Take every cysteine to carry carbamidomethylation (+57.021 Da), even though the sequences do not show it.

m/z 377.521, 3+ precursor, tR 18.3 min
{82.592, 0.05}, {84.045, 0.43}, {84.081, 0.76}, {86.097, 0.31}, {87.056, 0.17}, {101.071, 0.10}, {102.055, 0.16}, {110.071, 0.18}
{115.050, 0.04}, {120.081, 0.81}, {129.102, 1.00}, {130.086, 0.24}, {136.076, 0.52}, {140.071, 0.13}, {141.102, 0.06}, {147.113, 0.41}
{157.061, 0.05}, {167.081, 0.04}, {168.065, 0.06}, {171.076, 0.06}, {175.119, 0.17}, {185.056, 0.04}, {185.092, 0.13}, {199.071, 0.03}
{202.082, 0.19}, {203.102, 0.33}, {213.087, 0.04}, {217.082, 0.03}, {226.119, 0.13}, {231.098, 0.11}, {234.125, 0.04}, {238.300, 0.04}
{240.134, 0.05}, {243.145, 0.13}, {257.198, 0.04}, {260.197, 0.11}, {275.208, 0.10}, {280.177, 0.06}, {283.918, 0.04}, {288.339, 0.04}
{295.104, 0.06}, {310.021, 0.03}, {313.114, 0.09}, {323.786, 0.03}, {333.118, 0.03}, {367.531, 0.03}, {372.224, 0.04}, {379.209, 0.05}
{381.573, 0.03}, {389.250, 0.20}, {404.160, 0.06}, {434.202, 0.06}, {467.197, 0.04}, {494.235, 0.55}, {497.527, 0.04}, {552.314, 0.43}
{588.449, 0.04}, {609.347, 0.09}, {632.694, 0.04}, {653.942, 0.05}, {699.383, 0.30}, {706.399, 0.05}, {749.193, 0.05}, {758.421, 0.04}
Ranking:
* TESNFYNKK: 0.99
Molecular formula: C50H75N13O17; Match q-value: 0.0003; From protein: Putative mitochondrial carrier (G4VHS7); Location: 128-136
Peak annotations:
- y1, 147.11
- y2, 275.21
- y3, 389.25
- y4, 552.31
- y5, 699.38
- b2, 231.10
- y1-18, 129.10
- y1-17, 130.09
- y2-18, 257.20
- y3-17, 372.22
- b2-18, 213.09
- a2, 203.10
- imm(E-18), 84.05
- imm(K-17), 84.08
- imm(N), 87.06
- imm(E), 102.06
- imm(F), 120.08
- imm(Y), 136.08

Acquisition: Organism: Schistosoma mansoni. Sample details: material: esophageal fragment; time: adult, 45 days after mouse infection. Digestion enzyme: trypsin.